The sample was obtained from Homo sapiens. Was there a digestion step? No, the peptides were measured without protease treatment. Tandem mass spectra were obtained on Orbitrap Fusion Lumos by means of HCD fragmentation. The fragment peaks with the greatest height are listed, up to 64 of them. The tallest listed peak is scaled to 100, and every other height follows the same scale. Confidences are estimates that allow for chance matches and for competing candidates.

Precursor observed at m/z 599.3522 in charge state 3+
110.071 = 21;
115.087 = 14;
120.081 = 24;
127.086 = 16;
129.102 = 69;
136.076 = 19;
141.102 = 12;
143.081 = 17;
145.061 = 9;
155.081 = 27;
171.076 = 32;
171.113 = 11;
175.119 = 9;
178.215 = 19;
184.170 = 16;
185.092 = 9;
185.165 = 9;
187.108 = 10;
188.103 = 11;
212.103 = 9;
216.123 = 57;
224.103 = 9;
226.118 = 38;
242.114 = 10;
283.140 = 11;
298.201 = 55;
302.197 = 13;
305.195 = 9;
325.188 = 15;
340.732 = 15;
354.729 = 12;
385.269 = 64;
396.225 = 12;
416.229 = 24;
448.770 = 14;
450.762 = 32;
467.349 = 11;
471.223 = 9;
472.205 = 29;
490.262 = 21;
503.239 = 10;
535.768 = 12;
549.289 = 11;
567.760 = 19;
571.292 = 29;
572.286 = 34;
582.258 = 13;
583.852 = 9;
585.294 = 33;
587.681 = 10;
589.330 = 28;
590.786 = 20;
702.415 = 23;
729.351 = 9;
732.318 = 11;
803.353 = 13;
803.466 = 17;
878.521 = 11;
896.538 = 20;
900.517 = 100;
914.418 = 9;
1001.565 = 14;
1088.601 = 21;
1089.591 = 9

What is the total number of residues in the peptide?
A total of 16 residues.

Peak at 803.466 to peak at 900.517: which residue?
The match is proline (P): gap 97.051, residue mass 97.053.

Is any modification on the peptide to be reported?
Negative.

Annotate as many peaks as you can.
ion	m/z
y8	900.52
y8 2+	450.76
y5	589.33
y6	702.42
y10	1088.60
y4	490.26
b8	896.54
y7	803.47
int(VPQ)	325.19
y9	1001.57
b8 2+	448.77
b6 2+	354.73
b8-H2O	878.52
b5 2+	305.20
y1	175.12

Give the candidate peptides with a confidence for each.
RKVPQVSTPTLVEVSR
Probability: 99%
Next best: none found

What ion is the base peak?
m/z: 900.517 | Ion: y8 | Description: the last 8 residues (PTLVEVSR), charge 1+

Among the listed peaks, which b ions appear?
b5, b6 and b8.